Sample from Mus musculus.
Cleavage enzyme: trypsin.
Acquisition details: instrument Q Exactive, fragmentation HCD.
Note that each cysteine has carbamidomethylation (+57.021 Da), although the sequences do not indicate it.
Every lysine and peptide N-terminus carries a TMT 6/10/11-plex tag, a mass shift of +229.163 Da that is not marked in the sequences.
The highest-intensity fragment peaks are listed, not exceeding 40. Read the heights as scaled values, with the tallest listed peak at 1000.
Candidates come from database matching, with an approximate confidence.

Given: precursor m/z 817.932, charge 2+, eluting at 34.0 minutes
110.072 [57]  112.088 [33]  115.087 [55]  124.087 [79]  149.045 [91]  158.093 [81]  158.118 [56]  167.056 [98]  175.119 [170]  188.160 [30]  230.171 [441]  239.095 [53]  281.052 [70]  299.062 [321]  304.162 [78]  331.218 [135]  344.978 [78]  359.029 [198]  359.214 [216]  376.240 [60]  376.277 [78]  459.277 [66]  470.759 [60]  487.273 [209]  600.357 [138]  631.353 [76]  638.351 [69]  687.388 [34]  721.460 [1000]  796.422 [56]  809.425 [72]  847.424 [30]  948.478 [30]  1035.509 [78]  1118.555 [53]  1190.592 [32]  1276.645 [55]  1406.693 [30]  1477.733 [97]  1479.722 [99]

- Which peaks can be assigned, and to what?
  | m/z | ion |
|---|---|
| 112.09 | R-NH3 immonium |
| 158.09 | y1-NH3 |
| 175.12 | y1 |
| 230.17 | intact tag |
| 331.22 | a1 |
| 359.21 | b1 |
| 459.28 | a2 |
| 487.27 | b2 |
| 600.36 | b3 |
| 631.35 | y6 |
| 687.39 | b4 |
| 809.43 | parent-NH3 2+ |
| 847.42 | y8 |
| 948.48 | y9 |
| 1035.51 | y10 |
| 1118.56 | b8 |
| 1276.65 | y12 |

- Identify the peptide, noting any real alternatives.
  EQLSTSENALTGR 0.99